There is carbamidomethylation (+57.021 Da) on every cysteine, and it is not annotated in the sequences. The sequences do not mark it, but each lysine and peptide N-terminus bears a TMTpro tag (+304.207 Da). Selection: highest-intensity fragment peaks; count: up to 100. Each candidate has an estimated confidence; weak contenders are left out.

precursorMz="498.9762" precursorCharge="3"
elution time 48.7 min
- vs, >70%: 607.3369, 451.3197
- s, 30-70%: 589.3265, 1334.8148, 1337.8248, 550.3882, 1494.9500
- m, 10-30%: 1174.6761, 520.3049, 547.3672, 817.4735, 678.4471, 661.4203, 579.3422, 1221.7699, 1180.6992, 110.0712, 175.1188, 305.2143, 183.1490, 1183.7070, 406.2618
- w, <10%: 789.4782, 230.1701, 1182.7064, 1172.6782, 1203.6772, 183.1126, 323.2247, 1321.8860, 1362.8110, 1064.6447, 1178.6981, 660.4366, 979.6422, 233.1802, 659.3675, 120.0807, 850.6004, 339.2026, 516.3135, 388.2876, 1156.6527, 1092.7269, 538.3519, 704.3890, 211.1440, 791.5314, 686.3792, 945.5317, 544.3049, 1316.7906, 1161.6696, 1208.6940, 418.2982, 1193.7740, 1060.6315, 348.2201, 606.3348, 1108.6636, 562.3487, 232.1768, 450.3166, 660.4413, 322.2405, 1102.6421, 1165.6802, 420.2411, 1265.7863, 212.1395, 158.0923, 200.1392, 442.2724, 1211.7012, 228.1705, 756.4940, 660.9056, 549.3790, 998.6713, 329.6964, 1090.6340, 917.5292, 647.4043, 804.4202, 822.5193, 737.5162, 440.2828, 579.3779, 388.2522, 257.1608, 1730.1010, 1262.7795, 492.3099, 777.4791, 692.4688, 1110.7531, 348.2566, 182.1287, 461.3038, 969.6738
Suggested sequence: TNSPLQVK
Certainty: 0.99
Formula: C54[13C]14H117N13[15N]4O19
Calculated mass: 1493.9063 Da
Error: +0.3 ppm
Intensity explained: 46%
Cleavages seen: 7 of 7
Protein's organism: Rattus norvegicus
Measured neutral mass: 1493.907 Da
Peaks accounted for: 451.3197 -> y1 +K, 550.3882 -> y2 +V, 678.4471 -> y3 +Q, 791.5314 -> y4 +L, 406.2618 -> b1 +T, 520.3049 -> b2 +N, 607.3369 -> b3 +S, 704.3890 -> b4 +P, 817.4735 -> b5 +L, 945.5317 -> b6 +Q, 660.4366 -> y3-H2O, 661.4203 -> y3-NH3, 589.3265 -> b3-H2O, 686.3792 -> b4-H2O, 492.3099 -> a2, 579.3422 -> a3, 789.4782 -> a5, 183.1490 -> PL-CO internal, 211.1440 -> PL internal, 339.2026 -> PLQ internal, 305.2143 -> whole tag

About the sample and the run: The sample was taken from Rattus norvegicus. Digestion enzyme: trypsin. The mass spectrometer used for acquisition was Q Exactive HF.